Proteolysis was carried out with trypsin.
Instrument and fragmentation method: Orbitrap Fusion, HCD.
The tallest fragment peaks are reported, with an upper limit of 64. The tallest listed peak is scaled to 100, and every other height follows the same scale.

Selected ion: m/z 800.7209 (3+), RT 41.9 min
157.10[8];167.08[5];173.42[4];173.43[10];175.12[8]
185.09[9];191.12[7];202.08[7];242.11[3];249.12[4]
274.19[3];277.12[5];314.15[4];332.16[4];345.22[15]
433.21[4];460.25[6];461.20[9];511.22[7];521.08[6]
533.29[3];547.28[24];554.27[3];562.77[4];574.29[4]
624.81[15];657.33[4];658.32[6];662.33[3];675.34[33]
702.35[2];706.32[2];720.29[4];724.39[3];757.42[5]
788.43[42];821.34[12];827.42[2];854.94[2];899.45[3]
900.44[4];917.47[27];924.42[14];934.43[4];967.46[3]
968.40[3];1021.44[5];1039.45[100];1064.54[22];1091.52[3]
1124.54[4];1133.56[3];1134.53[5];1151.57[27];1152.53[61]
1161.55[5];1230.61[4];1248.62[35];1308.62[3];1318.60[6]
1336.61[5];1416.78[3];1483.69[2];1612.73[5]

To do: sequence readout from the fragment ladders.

Taking the precursor at m/z 800.7209 with its charge of 3+, we get a neutral mass of 2399.141 Da.

y series read C-terminus first; origin at water plus a proton (19.018):
y1 175.12: +156.10 = R
y2 274.19: +99.07 = V
y3 345.22: +71.03 = A
y4 460.25: +115.03 = D
y5 547.28: +87.03 = S
y6 675.34: +128.06 = Q
y7 788.43: +113.09 = L/I
y8 917.47: +129.04 = E
y9 1064.54: +147.07 = F
y10 1151.57: +87.03 = S
y11 1248.62: +97.05 = P
The gap from the last y ion to the whole peptide (MH+) is 1151.53, which corresponds to unidentified residues

The b series goes from the N-terminus, and its starting value is a proton (1.007):
b 533.29: +532.28 = unidentified residues
b 662.33: +129.04 = E
b 924.42: +262.09 = a gap (could be D + F, or M + M, in either order)
b 1039.45: +115.03 = D
b 1152.53: +113.08 = L/I
b 1336.61: +184.08 = a gap (could be P + S, in either order)
b 1483.69: +147.08 = F
b 1612.73: +129.04 = E

These steps get as far as [532.28 Da]E[262.09 Da]DLPSFELQSDAVR, leaving the gaps open. L is written for L/I.

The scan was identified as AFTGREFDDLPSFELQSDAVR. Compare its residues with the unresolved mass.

AFTGR accounts for the 532.28 gap (calc. 532.276).
FD accounts for the 262.09 gap (calc. 262.095).
Calculated mass 2399.139 Da; observed 2399.141 Da.

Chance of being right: 99%
Annotated peaks: y1 +R 175.12; y2 +V 274.19; y3 +A 345.22; y4 +D 460.25; y5 +S 547.28; y6 +Q 675.34; y7 +L 788.43; y8 +E 917.47; y9 +F 1064.54; y10 +S 1151.57; y11 +P 1248.62; y11^2+ 624.81; y19^2+ 1091.52; b5 533.29; b6 +E 662.33; b8 +FD 924.42; b9 +D 1039.45; b10 +L 1152.53; b12 +PS 1336.61; b13 +F 1483.69; b14 +E 1612.73; y6-H2O 657.33; y6-NH3 658.32; y8-H2O 899.45; y8-NH3 900.44; y10-H2O 1133.56; y11-H2O 1230.61; b9-H2O 1021.44; b9-H2O^2+ 511.22; b12-H2O 1318.60; a2 191.12; a10 1124.54; a12 1308.62; int(PS-CO) 157.10; int(PS-H2O) 167.08; int(PS) 185.09; int(FT) 249.12; int(EF) 277.12; int(PSF-H2O) 314.15; int(PSF) 332.16; int(PSFE) 461.20; int(PSFEL) 574.29; int(PSFELQ) 702.35